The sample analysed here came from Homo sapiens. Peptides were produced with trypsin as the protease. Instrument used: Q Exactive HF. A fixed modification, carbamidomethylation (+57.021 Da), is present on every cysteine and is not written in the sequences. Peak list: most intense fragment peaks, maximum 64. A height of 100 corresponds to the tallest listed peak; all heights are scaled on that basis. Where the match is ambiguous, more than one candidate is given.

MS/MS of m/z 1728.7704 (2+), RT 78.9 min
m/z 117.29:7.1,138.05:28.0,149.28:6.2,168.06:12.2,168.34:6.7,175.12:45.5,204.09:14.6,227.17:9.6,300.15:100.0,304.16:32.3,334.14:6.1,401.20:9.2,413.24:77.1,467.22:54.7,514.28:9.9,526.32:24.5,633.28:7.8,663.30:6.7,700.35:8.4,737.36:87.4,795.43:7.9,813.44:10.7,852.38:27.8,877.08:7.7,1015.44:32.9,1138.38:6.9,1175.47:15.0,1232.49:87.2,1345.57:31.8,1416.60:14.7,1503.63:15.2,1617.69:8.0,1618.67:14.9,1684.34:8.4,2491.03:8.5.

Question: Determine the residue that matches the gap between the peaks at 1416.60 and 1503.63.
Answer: Gap 87.03: serine (S), residue mass 87.03.

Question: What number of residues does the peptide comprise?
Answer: It has 30 residues.

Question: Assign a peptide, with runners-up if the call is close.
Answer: DAILLTDAFDFTDQCLNSALGCYDGNVYER
Est. probability: 0.99

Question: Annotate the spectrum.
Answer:
* 300.15 = b3
* 737.36 = y6
* 1232.49 = y10
* 413.24 = b4
* 467.22 = y3
* 175.12 = y1
* 1015.44 = y8
* 304.16 = y2
* 1345.57 = y11
* 852.38 = y7
* 526.32 = b5
* 1503.63 = y13
* 1175.47 = y9
* 1416.60 = y12
* 813.44 = b8
* 227.17 = int. IL
* 401.20 = int. LTDA
* 1617.69 = y14
* 795.43 = b8-H2O
* 663.30 = y5-NH3
* 334.14 = int. DAF